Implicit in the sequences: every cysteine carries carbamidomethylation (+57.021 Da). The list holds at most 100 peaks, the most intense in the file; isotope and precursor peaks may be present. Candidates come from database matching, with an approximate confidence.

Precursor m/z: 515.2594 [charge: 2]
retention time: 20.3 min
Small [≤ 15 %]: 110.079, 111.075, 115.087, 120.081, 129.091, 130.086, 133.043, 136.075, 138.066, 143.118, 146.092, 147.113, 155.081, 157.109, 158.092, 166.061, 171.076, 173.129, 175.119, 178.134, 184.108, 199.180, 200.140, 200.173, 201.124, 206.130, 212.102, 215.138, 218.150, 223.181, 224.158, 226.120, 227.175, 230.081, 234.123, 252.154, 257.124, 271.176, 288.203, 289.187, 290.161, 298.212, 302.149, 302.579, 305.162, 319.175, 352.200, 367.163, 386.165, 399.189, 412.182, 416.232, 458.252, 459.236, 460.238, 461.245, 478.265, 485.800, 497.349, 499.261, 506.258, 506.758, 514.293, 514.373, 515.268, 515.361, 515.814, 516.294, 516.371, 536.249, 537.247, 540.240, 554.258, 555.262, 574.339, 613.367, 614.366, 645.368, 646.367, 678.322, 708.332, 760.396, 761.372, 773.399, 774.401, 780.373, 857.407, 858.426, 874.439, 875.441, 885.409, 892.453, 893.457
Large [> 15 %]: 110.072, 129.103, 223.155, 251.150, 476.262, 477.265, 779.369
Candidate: HLTSDPGFR
Probability correct: 0.99
Close rivals: none found
Formula: C45H68N14O14 | Explained intensity: 71% | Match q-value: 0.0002 | Precursor neutral mass: 1028.504 Da
Labelled peaks:
476.262  y4
110.072  imm. H
251.150  b2
223.155  a2
477.265  y4 13C
779.369  y7
175.119  y1
554.258  b5
892.453  y8
459.236  y4-17
780.373  y7 13C
874.439  y8-18
536.249  b5-18
252.154  b2 13C
893.457  y8 13C
224.158  a2 13C
352.200  b3
555.262  b5 13C
875.441  y8-18 13C
120.081  imm. F
215.138  internal LT
478.265  y4 13C2
111.075  imm. H 13C
158.092  y1-17
458.252  y4-18
460.238  y4-17 13C
678.322  y6
302.149  internal PGF
537.247  b5-18 13C
506.258  precursor-18^2
155.081  internal PG
305.162  y2-17
157.109  y1-18
708.332  b7
506.758  precursor-18^2 13C

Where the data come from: Sample: Tenebrio molitor. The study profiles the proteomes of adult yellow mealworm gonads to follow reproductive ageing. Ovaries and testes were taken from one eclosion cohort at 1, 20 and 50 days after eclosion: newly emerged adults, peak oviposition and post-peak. Conditions of this sample: material: ovary; time: 1 days post-eclosion. Digestion was done with trypsin. For these measurements the instrument was Q Exactive HF and fragmentation was done by HCD.